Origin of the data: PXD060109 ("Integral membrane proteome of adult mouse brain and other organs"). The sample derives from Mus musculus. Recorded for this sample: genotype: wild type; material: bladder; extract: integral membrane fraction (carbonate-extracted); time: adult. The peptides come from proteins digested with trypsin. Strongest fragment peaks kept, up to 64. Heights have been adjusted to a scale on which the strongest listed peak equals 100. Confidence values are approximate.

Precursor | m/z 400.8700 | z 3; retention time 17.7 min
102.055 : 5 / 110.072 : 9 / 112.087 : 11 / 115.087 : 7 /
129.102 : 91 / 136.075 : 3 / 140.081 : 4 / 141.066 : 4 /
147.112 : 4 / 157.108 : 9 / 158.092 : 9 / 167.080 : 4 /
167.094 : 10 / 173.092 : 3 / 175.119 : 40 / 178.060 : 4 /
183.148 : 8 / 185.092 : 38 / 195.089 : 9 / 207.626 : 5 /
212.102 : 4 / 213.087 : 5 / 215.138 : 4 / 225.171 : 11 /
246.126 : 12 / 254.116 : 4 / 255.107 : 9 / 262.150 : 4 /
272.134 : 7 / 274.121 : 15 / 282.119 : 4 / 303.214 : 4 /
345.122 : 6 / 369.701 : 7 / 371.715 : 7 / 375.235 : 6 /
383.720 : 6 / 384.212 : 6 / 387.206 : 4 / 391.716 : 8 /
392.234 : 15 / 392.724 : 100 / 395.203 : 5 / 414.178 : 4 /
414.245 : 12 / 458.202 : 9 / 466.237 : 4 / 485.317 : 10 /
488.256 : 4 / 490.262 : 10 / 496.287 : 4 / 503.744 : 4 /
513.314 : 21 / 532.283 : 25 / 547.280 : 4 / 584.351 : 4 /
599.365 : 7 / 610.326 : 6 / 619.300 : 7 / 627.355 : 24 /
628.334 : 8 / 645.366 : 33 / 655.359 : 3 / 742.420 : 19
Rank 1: H[Carbamidomethyl]SLASTDEKR
Certainty: 80%
Runners-up: [Carbamidomethyl]-HSLASTDEKR (prob. 10%)
Too few site-determining ions to place the modification firmly.
Organism: Mus musculus
Ion assignments, taking the likeliest candidate: 175.119: y1, 303.214: y2, 547.280: y4, 282.119: b2, 395.203: b3, 466.237: b4, 157.108: y1-H2O, 158.092: y1-NH3, 414.245: y3-H2O, 207.626: y3-H2O++, 167.094: a1, 102.055: imm E, 110.072: imm H, 112.087: imm R-NH3